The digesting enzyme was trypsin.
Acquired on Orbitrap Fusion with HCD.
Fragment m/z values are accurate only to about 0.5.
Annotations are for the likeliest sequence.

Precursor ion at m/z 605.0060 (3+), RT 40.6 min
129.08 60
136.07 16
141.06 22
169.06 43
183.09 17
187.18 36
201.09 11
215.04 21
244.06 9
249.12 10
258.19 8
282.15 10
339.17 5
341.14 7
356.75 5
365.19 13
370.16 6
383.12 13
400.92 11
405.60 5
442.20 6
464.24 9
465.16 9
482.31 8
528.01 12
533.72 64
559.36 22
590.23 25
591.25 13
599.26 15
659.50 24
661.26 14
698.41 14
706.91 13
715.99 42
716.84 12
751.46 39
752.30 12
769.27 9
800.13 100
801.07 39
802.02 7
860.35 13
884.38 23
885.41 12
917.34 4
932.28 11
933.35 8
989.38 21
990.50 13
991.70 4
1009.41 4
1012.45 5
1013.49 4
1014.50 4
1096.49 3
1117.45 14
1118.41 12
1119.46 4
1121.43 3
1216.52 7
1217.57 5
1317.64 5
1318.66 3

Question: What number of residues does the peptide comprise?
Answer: 17 residues long.

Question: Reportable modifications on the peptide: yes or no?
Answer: None to report.

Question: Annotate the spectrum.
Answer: y_5 (590.23); y_6 +A (661.26); y_8 +AQ (860.35); y_9 +E (989.38); y_10 +K (1117.45); y_10++ (559.36); y_11 +V (1216.52); y_12 +T (1317.64); y_12++ (659.50); y_13++ +L (715.99); y_14++ +A (751.46); y_15++ +P (800.13); y_15+++ (533.72); b_2 +LT (215.04); b_4 +PA (383.12); b_15++ (769.27); y_1-H2O (129.08); y_13-H2O++ (706.91); b_4-H2O (365.19); a_2 (187.18); prec-H2O+++ (599.26); y_9 isotope (990.50); y_10 isotope (1118.41); y_11 isotope (1217.57); y_12 isotope (1318.66)

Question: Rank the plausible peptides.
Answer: LTPALTVKEAQASNLEK
Reliability: 0.99

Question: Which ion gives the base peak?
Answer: Ion y_15++ is the peak at m/z 800.13: the last 15 residues (PALTVKEAQASNLEK), charge 2+.

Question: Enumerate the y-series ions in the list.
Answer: y5, y6, y8, y9, y10, y11, y12, y13, y14 and y15.

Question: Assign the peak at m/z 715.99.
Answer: That's y_13++ at m/z 715.99, in other words the last 13 residues (LTVKEAQASNLEK), charge 2+.

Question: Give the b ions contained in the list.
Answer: b2, b4 and b15.